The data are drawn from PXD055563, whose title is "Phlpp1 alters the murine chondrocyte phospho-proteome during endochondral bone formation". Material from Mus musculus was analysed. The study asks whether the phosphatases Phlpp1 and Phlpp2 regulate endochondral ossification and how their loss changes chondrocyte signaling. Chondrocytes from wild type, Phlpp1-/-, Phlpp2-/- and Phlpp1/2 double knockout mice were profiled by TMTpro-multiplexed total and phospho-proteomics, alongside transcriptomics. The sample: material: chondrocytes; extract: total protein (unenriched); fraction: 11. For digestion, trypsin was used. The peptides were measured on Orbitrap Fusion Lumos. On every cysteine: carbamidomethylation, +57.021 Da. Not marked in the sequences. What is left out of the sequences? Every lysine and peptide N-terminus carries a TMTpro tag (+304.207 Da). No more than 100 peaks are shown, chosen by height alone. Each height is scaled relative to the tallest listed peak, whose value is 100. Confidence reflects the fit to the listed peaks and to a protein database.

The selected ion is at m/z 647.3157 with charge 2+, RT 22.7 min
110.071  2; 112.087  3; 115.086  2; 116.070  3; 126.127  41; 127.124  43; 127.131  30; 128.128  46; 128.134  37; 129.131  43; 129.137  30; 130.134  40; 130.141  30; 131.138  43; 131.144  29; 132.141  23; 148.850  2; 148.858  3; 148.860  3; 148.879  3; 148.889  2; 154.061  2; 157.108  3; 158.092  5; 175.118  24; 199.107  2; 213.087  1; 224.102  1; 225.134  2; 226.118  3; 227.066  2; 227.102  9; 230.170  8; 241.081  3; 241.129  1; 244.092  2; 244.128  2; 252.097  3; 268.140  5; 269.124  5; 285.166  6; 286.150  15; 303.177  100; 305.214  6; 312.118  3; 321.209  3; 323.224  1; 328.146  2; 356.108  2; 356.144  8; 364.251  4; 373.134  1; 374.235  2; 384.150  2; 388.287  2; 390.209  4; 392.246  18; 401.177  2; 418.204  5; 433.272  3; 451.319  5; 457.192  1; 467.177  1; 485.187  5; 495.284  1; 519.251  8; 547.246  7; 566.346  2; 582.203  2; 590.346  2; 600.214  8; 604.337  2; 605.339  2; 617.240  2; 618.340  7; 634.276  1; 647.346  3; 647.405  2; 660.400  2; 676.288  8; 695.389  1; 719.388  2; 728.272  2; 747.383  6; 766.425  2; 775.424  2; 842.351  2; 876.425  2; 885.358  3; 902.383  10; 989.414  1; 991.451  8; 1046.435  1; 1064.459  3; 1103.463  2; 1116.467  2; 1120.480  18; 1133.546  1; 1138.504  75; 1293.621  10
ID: SPEEEDQR
Estimated confidence: 0.99
Modifications: only the fixed ones
Calculated monoisotopic mass: 1292.6169 Da
Error: -0.1 ppm
Intensity explained: 76%
Organism: Mus musculus
Precursor neutral mass: 1292.617 Da
Residues the ladder does not order: P2-E3
Peak identities: 175.12 y1+ | 303.18 y2+ | 418.20 y3+ | 547.25 y4+ | 676.29 y5+ | 902.38 y7+ | 392.25 b1+ | 618.34 b3+ | 747.38 b4+ | 876.43 b5+ | 991.45 b6+ | 157.11 y1-H2O+ | 158.09 y1-NH3+ | 285.17 y2-H2O+ | 286.15 y2-NH3+ | 401.18 y3-NH3+ | 885.36 y7-NH3+ | 364.25 a1+ | 590.35 a3+ | 719.39 a4+ | 1293.62 p+ | 199.11 internal-PE-CO | 227.10 internal-PE | 244.09 internal-DQ | 356.14 internal-PEE | 373.13 internal-EDQ | 485.19 internal-PEEE | 600.21 internal-PEEED | 728.27 internal-PEEEDQ | 112.09 R-NH3 immonium | 305.21 intact tag | 126.13 reporter | 127.12 reporter | 127.13 reporter | 128.13 reporter | 128.13 reporter | 129.13 reporter | 129.14 reporter | 130.13 reporter | 130.14 reporter | 131.14 reporter | 131.14 reporter | 132.14 reporter
Probable second peptide in the scan: QVQDESQR, charge 2, m/z 647.34; its peaks: 390.21 y3+ | 519.25 y4+ | 634.28 y5+ | 660.40 b3+ | 775.42 b4+